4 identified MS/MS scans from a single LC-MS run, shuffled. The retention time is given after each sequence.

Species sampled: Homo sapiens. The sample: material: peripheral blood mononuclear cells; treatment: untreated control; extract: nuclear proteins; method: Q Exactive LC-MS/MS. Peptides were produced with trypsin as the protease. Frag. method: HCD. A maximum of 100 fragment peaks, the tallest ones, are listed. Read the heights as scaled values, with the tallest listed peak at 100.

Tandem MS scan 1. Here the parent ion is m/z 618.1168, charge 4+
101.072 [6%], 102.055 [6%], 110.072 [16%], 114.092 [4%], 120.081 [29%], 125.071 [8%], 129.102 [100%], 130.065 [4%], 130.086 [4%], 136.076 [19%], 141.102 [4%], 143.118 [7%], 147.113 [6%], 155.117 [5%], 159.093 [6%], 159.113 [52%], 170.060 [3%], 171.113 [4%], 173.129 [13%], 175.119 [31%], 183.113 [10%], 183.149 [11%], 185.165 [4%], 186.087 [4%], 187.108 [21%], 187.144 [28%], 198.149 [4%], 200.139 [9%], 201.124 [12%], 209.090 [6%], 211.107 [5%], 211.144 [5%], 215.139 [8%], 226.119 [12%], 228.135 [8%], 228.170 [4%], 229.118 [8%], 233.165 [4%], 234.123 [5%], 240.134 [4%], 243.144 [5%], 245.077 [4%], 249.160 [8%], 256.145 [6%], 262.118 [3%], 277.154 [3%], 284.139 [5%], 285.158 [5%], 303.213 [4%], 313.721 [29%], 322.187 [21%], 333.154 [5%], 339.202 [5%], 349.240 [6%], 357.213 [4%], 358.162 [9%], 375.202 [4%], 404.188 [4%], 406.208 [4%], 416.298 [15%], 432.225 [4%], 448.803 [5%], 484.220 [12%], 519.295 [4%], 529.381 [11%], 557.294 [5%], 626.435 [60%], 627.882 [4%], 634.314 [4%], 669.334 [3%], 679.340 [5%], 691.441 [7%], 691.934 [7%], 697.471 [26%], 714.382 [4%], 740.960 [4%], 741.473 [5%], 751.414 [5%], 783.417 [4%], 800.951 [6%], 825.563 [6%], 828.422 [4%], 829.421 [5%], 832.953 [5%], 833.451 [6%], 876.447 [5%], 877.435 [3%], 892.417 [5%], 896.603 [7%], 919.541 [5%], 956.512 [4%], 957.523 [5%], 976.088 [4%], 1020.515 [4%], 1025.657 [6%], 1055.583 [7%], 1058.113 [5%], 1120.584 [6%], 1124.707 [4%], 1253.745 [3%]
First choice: INKYLDEIVKEVEAKAPILKR - confident
Fragment annotation: 626.435 (y(5)) | 175.119 (y(1)) | 313.721 (y(5)^2) | 697.471 (y(6)) | 136.076 (immonium Y) | 416.298 (y(3)) | 529.381 (y(4)) | 200.139 (a(2)) | 358.162 (int. LDE) | 228.135 (b(2)) | 896.603 (y(8)) | 691.441 (y(12)^2) | 1025.657 (y(9)) | 102.055 (immonium E) | 349.240 (y(6)^2) | 825.563 (y(7)) | 211.107 (b(2)-NH3) | 919.541 (y(16)^2) | 339.202 (b(3)-NH3) | 876.447 (b(7)) | 448.803 (y(8)^2) | 519.295 (b(4)) | 976.088 (y(17)^2) | 303.213 (y(2)) | 406.208 (int. NKY) | 1124.707 (y(10)) | 740.960 (y(13)^2) | 714.382 (b(12)-NH3^2) | 233.165 (y(6)^3) | 1253.745 (y(11))
Probable second peptide in the scan: SVVANFIVKDLLM(ox)NDR [z=3] - 187.108 (b(2)) | 357.213 (b(4)) | 404.188 (y(3)) | 892.417 (y(7)) | 1020.515 (y(8))
RT: 172.3 min

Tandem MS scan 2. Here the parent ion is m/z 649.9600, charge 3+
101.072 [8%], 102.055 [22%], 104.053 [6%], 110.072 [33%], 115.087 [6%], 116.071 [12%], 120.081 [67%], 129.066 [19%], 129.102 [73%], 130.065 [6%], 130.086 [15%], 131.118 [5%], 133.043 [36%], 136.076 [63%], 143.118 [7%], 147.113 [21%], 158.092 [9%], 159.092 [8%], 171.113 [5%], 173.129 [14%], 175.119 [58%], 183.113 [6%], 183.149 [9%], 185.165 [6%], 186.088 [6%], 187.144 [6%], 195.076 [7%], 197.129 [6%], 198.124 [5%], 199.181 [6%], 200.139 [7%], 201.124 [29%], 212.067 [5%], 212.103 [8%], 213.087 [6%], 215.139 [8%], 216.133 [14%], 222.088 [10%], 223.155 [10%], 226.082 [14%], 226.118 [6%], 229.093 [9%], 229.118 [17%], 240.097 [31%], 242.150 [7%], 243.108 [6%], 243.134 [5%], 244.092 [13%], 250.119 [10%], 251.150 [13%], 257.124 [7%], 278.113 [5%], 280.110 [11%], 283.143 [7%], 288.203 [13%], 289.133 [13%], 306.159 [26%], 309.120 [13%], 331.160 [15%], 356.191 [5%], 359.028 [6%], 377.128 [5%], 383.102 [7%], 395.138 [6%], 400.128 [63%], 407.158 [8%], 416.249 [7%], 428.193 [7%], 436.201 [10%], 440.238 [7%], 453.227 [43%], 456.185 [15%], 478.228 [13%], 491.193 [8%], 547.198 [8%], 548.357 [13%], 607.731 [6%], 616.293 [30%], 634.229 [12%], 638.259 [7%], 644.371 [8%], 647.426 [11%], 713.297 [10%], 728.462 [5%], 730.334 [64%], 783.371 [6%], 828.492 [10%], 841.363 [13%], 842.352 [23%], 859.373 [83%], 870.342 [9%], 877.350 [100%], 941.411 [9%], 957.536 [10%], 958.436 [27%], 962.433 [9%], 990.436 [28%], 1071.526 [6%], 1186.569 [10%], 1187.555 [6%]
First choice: (pyro)-QQC(cam)FSKDIVENYFMR - confident
Fragment annotation: 877.350 (b(7)) | 859.373 (y(6)) | 120.081 (immonium F) | 730.334 (y(5)) | 400.128 (b(3)) | 136.076 (immonium Y) | 175.119 (y(1)) | 453.227 (y(3)) | 133.043 (immonium C(cam)) | 240.097 (b(2)) | 616.293 (y(4)) | 201.124 (int. DI-CO) | 990.436 (b(8)) | 958.436 (y(7)) | 306.159 (y(2)) | 842.352 (y(6)-NH3) | 102.055 (immonium E) | 229.118 (int. DI) | 331.160 (int. SKD) | 216.133 (int. SK) | 226.082 (int. EN-H2O) | 289.133 (y(2)-NH3) | 478.228 (int. FSKD) | 841.363 (y(6)-H2O) | 244.092 (int. EN) | 634.229 (b(5)) | 436.201 (y(3)-NH3) | 250.119 (int. NY-CO) | 222.088 (b(2)-H2O) | 962.433 (a(8)) | 158.092 (y(1)-NH3) | 941.411 (y(7)-NH3) | 547.198 (b(4)) | 212.103 (a(2)) | 407.158 (int. ENY) | 101.072 (immonium Q) | 383.102 (b(3)-NH3) | 104.053 (immonium M) | 1071.526 (y(8)) | 395.138 (int. C(cam)FS) | 377.128 (int. C(cam)FS-H2O) | 198.124 (int. SK-H2O) | 278.113 (int. NY)
RT: 179.1 min

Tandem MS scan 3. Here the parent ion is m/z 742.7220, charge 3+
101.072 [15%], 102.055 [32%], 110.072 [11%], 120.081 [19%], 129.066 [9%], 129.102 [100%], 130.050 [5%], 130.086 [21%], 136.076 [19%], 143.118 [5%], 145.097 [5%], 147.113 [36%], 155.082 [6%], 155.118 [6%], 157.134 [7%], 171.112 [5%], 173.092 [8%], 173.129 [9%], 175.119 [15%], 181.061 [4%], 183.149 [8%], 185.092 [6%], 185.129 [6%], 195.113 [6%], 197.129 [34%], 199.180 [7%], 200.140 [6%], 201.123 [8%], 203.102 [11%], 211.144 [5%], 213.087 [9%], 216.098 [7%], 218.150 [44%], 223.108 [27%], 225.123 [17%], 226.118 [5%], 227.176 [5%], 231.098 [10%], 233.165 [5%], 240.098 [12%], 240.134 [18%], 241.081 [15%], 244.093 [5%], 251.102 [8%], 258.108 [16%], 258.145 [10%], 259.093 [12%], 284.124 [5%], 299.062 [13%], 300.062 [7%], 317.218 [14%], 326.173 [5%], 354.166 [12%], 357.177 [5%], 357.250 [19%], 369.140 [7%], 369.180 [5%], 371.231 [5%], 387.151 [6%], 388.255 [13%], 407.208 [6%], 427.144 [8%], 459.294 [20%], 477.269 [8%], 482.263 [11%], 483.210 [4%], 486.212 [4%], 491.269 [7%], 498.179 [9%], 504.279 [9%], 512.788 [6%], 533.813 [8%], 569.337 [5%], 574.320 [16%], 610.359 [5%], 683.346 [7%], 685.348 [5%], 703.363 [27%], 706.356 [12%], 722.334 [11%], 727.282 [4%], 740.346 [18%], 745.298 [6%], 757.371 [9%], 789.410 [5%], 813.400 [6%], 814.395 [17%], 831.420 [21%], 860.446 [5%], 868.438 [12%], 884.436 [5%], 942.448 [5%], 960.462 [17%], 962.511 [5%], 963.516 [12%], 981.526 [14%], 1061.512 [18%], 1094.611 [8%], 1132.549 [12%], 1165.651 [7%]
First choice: (pyro)-QLEEKEKLLATEQEDAAVAK - confident
Fragment annotation: 129.102 (y(1)-H2O) | 218.150 (y(2)) | 147.113 (y(1)) | 197.129 (a(2)) | 102.055 (immonium E) | 703.363 (y(7)) | 130.086 (y(1)-NH3) | 831.420 (y(8)) | 459.294 (y(5)) | 740.346 (b(6)) | 1061.512 (y(10)) | 240.134 (int. EK-H2O) | 225.123 (b(2)) | 814.395 (y(8)-NH3) | 960.462 (y(9)) | 574.320 (y(6)) | 258.108 (int. EQ) | 101.072 (immonium Q) | 241.081 (int. EE-H2O) | 317.218 (y(3)) | 981.526 (b(8)) | 388.255 (y(4)) | 868.438 (b(7)) | 1132.549 (y(11)) | 354.166 (b(3)) | 259.093 (int. EE) | 963.516 (b(8)-H2O) | 240.098 (int. EQ-H2O) | 482.263 (b(8)-H2O^2) | 722.334 (b(6)-H2O) | 203.102 (int. TE-CO) | 231.098 (int. TE) | 258.145 (int. EK) | 213.087 (int. TE-H2O) | 201.123 (y(2)-NH3) | 1094.611 (b(9)) | 173.092 (int. AT) | 369.140 (int. EQE-H2O) | 199.180 (int. LL-CO) | 491.269 (b(8)^2) | 1165.651 (b(10)) | 157.134 (int. LA-CO) | 200.140 (y(2)-H2O) | 407.208 (y(8)-H2O^2) | 155.082 (int. AT-H2O) | 185.129 (int. LA) | 387.151 (int. EQE) | 357.177 (int. DAAV) | 326.173 (a(3)) | 227.176 (int. LL) | 171.112 (int. AV) | 942.448 (y(9)-H2O) | 685.348 (y(7)-H2O) | 371.231 (y(4)-NH3) | 145.097 (int. AT-CO) | 143.118 (int. AV-CO) | 884.436 (b(15)^2) | 483.210 (b(4))
RT: 87.8 min

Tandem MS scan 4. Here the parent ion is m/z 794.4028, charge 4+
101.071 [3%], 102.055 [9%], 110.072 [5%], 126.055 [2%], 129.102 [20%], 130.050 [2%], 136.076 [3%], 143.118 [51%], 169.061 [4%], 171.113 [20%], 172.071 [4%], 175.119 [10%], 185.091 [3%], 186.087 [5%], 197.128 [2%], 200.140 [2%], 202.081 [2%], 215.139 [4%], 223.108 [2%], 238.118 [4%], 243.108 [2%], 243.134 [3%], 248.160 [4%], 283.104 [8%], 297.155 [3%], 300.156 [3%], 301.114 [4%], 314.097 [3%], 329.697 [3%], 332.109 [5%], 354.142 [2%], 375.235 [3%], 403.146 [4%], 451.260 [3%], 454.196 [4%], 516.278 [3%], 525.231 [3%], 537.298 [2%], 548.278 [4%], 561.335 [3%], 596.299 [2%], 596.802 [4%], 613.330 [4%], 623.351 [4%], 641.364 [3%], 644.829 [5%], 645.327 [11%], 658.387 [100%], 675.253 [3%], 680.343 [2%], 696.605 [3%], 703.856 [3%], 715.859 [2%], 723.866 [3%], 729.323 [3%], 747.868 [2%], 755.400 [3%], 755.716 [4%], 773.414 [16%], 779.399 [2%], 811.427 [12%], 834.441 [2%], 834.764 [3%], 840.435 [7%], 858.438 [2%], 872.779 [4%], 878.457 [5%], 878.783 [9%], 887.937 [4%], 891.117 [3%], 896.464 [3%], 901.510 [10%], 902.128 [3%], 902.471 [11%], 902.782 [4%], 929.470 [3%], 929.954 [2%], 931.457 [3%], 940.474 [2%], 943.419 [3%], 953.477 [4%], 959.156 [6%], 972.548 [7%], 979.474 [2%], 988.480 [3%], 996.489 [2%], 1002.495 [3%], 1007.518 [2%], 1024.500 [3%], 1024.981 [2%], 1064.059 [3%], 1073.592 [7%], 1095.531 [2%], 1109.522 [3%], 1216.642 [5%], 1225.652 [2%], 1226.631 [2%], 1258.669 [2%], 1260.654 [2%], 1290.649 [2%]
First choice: GLEGNANSPAHLRGPEQTSGQTAKDPSVSIR - confident
Fragment annotation: 658.387 (y(6)) | 143.118 (a(2)) | 171.113 (b(2)) | 773.414 (y(7)) | 811.427 (y(23)^3) | 901.510 (y(8)) | 175.119 (y(1)) | 102.055 (immonium E) | 283.104 (int. EGN-H2O) | 972.548 (y(9)) | 1073.592 (y(10)) | 840.435 (y(24)^3) | 959.156 (y(28)^3) | 110.072 (immonium H) | 1216.642 (y(23)^2) | 878.457 (y(25)^3) | 186.087 (int. NA) | 215.139 (int. LE-CO) | 172.071 (int. GN) | 301.114 (int. EGN) | 454.196 (b(5)-NH3) | 561.335 (y(5)) | 755.400 (y(21)^3) | 902.128 (y(26)^3) | 243.134 (int. LE) | 525.231 (b(6)-NH3) | 300.156 (b(3)) | 929.470 (y(18)^2) | 375.235 (y(3)) | 641.364 (y(6)-NH3) | 451.260 (y(8)^2) | 185.091 (int. SP) | 101.071 (immonium Q) | 1064.059 (y(20)^2) | 329.697 (y(6)^2) | 1258.669 (y(12)) | 202.081 (int. NS) | 1007.518 (y(19)^2) | 243.108 (int. GNA) | 779.399 (y(15)-NH3^2) | 200.140 (int. AK) | 537.298 (y(10)^2)
RT: 31.0 min